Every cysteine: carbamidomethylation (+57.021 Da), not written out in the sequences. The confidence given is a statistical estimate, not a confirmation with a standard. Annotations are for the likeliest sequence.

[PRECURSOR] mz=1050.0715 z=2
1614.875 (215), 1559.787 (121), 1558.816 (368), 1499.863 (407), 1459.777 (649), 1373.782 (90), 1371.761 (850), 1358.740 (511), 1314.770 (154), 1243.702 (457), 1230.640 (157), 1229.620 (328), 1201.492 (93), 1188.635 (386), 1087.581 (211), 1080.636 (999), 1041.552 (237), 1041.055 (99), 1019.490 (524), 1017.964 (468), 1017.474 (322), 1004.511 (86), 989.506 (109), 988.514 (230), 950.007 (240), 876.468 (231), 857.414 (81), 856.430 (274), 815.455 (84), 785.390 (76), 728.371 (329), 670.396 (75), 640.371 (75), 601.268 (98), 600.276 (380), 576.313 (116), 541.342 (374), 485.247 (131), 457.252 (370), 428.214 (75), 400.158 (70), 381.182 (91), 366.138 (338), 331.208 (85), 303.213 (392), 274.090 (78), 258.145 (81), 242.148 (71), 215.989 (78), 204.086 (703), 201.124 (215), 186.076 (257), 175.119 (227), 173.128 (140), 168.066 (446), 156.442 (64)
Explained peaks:
1459.78  y14+
1358.74  y13+
303.21  y2+
1188.64  y11+
457.25  y4-H2O+
1041.55  p-NH3++
988.51  y9+
175.12  y1+
1087.58  y10+
576.31  y5+
1041.06  p-H2O++
815.46  y16++
258.15  int. VTG
428.21  int. IQDA
640.37  b6+
Proposed peptide: LIQDAVTGLTVNGQITGDKR (probable)
Modified residues: none
Formula: C89H155N27O31
Calculated mass: 2098.1382 Da
Mass error: -4.7 ppm
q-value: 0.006
Protein: Inter-alpha-trypsin inhibitor heavy chain H3 (ITIH3, Q06033)
Measured neutral mass: 2098.128 Da

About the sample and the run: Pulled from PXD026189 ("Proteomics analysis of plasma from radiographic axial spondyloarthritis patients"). Material from Homo sapiens was analysed. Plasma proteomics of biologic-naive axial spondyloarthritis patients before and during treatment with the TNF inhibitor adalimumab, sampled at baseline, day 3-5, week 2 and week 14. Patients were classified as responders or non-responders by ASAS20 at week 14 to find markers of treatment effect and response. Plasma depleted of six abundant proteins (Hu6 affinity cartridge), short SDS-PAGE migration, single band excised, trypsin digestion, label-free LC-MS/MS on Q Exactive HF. Experimental condition: material: depleted plasma; time: baseline; treatment: none (pre-treatment); clinical group: axial spondyloarthritis, responder. Digestion of the proteins employed trypsin. Instrument | Q Exactive HF.